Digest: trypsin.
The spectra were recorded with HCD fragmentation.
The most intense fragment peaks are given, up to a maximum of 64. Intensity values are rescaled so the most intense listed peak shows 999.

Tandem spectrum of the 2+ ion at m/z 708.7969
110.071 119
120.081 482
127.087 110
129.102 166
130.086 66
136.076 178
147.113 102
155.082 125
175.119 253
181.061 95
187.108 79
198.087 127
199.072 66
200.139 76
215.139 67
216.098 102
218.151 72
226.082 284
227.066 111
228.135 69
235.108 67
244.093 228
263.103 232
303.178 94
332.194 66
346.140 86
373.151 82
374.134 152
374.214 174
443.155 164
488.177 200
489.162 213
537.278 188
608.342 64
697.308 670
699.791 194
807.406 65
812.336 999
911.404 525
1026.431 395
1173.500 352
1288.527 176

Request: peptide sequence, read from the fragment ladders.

Precursor m/z = 708.7969, charge = 2+, neutral mass = 1415.579 Da.

y series read C-terminus first; origin at water plus a proton (19.018):
y1 175.119: +156.101 = R
y2 303.178: +128.059 = Q
y3 374.214: +71.036 = A
y4 537.278: +163.064 = Y
y5 697.308: +160.030 = C(+57.02)
y6 812.336: +115.028 = D
y7 911.404: +99.068 = V
y8 1026.431: +115.027 = D
y9 1173.500: +147.069 = F
y10 1288.527: +115.027 = D
Final y -> MH+: 128.06 = Q

QDFDVDC(cam)YAQR, calculated mass 1415.578 Da, is the peptide that was matched.

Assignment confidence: firm
Fragment ions: 120.081 [immonium F], 136.076 [immonium Y], 175.119 [y(1)], 216.098 [a(2)], 226.082 [b(2)-18], 227.066 [b(2)-17], 235.108 [int(YA)], 244.093 [b(2)], 263.103 [int(DF)], 303.178 [y(2)], 373.151 [b(3)-18], 374.134 [b(3)-17], 374.214 [y(3)], 488.177 [b(4)-18], 489.162 [b(4)-17], 537.278 [y(4)], 697.308 [y(5)], 699.791 [p-18^2], 812.336 [y(6)], 911.404 [y(7)], 1026.431 [y(8)], 1173.500 [y(9)], 1288.527 [y(10)]